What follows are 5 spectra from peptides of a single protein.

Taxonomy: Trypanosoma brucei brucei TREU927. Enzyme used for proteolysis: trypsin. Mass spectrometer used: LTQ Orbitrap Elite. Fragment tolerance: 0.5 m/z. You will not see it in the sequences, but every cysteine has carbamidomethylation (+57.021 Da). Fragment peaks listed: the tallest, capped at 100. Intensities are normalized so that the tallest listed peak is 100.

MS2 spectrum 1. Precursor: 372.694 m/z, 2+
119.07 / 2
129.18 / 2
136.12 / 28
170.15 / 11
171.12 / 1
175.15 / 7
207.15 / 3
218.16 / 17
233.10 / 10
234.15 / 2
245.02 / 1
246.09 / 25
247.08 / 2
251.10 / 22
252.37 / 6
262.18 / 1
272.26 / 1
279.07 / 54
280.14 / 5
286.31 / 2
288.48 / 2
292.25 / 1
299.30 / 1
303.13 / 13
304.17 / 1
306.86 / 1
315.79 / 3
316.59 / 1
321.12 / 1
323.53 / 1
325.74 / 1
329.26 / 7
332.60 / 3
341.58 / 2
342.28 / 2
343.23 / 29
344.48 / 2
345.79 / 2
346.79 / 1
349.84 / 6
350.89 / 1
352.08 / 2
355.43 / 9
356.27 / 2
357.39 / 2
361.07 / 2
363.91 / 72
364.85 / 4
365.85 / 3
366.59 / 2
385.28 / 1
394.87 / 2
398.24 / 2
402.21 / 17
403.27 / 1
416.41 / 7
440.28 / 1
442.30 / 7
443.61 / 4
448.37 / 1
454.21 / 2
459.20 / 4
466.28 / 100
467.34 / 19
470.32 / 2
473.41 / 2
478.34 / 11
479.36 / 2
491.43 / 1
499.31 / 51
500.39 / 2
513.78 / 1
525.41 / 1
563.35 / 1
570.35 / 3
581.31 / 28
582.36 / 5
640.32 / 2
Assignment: NMGVAPR - 0.99
Ions assigned: y1 at 175.15, a2 at 218.16, b2 at 246.09, b3 at 303.13, y6++ at 315.79, y3 at 343.23, prec-H2O++ at 363.91, b4 at 402.21, b4 isotope at 403.27, y4 at 442.30, y5 at 499.31, y5 isotope at 500.39, b6 at 570.35

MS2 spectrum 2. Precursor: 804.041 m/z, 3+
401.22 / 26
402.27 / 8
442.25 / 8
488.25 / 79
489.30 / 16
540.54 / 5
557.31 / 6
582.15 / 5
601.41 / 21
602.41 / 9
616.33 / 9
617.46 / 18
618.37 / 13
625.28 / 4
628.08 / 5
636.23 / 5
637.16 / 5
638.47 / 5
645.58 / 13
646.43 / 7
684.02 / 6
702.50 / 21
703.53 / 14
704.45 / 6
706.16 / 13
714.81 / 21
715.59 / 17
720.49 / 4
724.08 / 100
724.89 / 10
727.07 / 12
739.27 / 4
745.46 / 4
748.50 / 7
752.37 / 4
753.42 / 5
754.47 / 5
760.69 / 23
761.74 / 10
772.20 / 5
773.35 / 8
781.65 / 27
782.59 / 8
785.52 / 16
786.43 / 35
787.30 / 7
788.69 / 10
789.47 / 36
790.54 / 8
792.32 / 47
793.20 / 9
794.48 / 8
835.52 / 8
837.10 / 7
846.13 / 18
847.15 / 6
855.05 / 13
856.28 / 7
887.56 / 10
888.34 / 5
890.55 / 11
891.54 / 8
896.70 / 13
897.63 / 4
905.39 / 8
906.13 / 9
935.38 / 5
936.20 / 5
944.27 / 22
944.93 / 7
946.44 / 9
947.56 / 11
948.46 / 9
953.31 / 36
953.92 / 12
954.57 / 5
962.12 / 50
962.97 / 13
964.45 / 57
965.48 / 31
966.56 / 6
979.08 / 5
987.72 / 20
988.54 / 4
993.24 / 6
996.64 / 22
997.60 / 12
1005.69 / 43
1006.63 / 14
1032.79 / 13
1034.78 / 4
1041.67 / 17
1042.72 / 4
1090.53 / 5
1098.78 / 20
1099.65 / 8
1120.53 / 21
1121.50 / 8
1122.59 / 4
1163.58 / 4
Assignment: TLNPHNASEPTQDDTSTLSPER - 0.99
Ions assigned: y3 at 401.22, y3 isotope at 402.27, y4 at 488.25, y4 isotope at 489.30, y5 at 601.41, y5 isotope at 602.41, y6 at 702.50, y13++ at 724.08, b7 at 748.50, y14++ at 788.69, y7 at 789.47, y7 isotope at 790.54, b8 at 835.52, b16++ at 855.05, y8 at 890.55, y8 isotope at 891.54, b17++ at 905.39, b9-H2O at 946.44, b18++ at 962.12, b9 at 964.45, b9 isotope at 965.48, b19-H2O++ at 996.64, b19++ at 1005.69, y19++ at 1041.67, y20++ at 1098.78, y10 at 1120.53, y10 isotope at 1121.50

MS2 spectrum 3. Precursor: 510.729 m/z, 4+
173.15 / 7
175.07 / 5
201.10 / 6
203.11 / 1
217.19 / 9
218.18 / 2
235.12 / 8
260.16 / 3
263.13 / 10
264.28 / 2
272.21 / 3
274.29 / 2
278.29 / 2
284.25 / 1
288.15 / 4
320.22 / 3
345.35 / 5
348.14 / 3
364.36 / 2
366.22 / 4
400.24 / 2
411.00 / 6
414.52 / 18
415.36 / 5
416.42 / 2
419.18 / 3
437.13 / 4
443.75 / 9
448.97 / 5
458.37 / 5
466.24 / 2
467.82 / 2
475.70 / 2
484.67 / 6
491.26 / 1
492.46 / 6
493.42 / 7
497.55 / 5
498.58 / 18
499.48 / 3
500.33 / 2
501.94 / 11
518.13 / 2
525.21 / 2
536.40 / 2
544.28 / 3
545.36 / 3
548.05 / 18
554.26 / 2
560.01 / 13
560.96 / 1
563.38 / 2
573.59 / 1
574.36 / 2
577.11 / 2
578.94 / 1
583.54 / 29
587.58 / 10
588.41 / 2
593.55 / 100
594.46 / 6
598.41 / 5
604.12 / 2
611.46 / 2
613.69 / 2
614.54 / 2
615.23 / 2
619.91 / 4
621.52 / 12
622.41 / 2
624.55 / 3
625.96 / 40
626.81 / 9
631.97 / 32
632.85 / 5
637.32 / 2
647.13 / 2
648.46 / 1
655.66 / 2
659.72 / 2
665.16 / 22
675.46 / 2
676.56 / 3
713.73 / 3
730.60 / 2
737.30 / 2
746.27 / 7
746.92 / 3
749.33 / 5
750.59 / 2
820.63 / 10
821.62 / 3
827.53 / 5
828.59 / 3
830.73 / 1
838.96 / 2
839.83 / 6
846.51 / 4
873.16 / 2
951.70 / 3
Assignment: FDTWNEKYEPWEHMK - 0.99
Ions assigned: a2 at 235.12, b2 at 263.13, y2 at 278.29, y6++ at 414.52, y4 at 544.28, y12+++ or y8++ at 560.01, y13+++ at 593.55, y14+++ or b14+++ at 631.97, y6 at 827.53, y6 isotope at 828.59, y12++ at 838.96

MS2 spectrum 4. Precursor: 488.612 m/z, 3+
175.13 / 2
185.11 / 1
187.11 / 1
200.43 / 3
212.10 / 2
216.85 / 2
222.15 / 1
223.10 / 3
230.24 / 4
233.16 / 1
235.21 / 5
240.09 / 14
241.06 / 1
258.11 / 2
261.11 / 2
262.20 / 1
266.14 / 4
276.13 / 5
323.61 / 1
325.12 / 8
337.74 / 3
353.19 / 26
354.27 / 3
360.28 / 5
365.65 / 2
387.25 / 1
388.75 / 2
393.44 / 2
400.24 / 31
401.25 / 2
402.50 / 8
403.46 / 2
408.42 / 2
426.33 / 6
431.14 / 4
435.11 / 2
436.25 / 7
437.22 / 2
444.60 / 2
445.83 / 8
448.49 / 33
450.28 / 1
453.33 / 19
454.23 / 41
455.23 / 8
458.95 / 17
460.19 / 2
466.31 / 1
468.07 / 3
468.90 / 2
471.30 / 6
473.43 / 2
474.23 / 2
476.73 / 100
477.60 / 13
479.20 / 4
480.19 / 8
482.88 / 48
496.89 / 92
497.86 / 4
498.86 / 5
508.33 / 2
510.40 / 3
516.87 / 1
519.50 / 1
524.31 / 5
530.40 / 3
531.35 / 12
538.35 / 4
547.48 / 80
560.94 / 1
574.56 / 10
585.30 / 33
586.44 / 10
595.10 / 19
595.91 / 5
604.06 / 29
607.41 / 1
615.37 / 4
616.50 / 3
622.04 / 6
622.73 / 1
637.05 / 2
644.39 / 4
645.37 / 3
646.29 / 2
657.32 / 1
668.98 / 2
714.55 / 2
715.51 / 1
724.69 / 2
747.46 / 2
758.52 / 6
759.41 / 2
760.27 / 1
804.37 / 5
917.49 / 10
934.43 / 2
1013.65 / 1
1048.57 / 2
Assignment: EQLTPHQVSLLAK - 0.95
Ions assigned: b2-H2O at 240.09, b2 at 258.11, b3-H2O at 353.19, y4-H2O at 426.33, y8++ at 448.49, b4-H2O at 454.23, prec-H2O+++ at 482.88, y9++ at 496.89, y5 at 531.35, y10++ at 547.48, y11-H2O++ at 595.10, y11++ at 604.06, y7 at 758.52, y7 isotope at 759.41

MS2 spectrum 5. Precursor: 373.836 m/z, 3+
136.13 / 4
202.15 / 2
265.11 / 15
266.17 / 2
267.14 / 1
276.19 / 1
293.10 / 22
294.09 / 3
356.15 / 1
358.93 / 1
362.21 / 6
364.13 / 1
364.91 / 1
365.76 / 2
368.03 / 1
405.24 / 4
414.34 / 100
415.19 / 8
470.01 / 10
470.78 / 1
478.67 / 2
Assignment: YEPWEHMK - 0.99
Ions assigned: a2 at 265.11, b2 at 293.10, a3 at 362.21, y6-H2O++ at 405.24, y6++ at 414.34, y7-H2O++ or y7-NH3++ at 470.01

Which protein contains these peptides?
Uncharacterized protein (Tb05.30H13.670, Q57VB2).

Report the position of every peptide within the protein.
NMGVAPR (14-20), FDTWNEKYEPWEHMK (21-35), YEPWEHMK (28-35), TLNPHNASEPTQDDTSTLSPER (70-91), EQLTPHQVSLLAK (193-205).

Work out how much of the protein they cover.
The protein has 312 residues and they cover 57 of them (18%).